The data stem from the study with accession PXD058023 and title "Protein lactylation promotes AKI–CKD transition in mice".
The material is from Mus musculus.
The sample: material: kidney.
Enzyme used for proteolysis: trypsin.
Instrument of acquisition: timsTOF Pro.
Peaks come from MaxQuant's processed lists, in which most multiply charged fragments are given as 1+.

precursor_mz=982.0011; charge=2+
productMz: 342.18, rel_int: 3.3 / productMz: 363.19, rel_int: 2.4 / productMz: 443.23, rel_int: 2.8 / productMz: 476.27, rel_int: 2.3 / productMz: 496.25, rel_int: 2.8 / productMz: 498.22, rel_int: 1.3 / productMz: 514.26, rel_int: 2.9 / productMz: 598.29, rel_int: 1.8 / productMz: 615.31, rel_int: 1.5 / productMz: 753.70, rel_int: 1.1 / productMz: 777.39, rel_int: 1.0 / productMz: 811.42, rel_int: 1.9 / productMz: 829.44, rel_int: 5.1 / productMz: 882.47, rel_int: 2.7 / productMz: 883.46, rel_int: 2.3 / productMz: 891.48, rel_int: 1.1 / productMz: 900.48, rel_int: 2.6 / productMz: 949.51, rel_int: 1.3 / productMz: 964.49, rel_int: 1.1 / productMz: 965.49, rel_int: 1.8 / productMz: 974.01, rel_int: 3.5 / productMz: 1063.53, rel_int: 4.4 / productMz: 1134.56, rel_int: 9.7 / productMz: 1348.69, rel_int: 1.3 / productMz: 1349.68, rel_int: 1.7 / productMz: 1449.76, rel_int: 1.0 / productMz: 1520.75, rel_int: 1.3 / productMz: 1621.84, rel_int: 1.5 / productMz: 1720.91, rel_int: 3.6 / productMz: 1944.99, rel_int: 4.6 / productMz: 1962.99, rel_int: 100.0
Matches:
1. NQVTATK(hib)ADGSTQVIDTK - probable
Monoisotopic mass: 1961.9906 Da
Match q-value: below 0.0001
Source protein: Dihydrolipoyl dehydrogenase, mitochondrial (Dld, O08749)
Protein positions: 160-177
Protein's organism: Mus musculus
Precursor neutral mass: 1961.988 Da
Matched peaks:
ion	m/z
b3	342.18
y3	363.19
b4	443.23
y4	476.27
b5-H2O	496.25
b5	514.26
b6-NH3	598.29
b6	615.31
y15(2+)	811.42
b7	829.44
b8-H2O	882.47
b8-NH3	883.46
y8	891.48
b8	900.48
y10	1063.53
y11	1134.56
y12	1348.69
y13	1449.76
y14	1520.75
y15	1621.84
y16	1720.91
precursor	1962.99